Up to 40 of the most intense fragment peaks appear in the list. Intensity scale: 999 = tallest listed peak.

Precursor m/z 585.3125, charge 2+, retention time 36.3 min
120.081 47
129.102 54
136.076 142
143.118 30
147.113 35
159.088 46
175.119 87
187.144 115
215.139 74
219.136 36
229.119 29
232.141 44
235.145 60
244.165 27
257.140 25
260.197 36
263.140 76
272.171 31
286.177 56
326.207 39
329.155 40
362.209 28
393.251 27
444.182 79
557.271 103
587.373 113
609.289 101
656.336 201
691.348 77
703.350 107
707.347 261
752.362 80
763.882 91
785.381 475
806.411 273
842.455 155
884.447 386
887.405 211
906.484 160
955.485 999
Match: TIAVEVLDN(-17.03)GR
P(correct): 75%
Observed mass: 1168.610 Da
Peak identities: 175.119 y1, 187.144 a2, 215.139 b2, 229.119 internal VE, 232.141 y2, 286.177 b3, 329.155 y3, 444.182 y4, 557.271 y5, 656.336 y6, 785.381 y7, 884.447 y8, 955.485 y9

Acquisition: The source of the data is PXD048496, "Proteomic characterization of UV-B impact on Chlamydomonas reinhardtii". The sample is from Chlamydomonas reinhardtii. Conditions of this sample: material: cells, membrane-enriched pellet; treatment: control (UV-B blocked); time: 16 h; medium: High Salt Medium. Proteins were proteolysed with trypsin. Recorded on Q Exactive HF.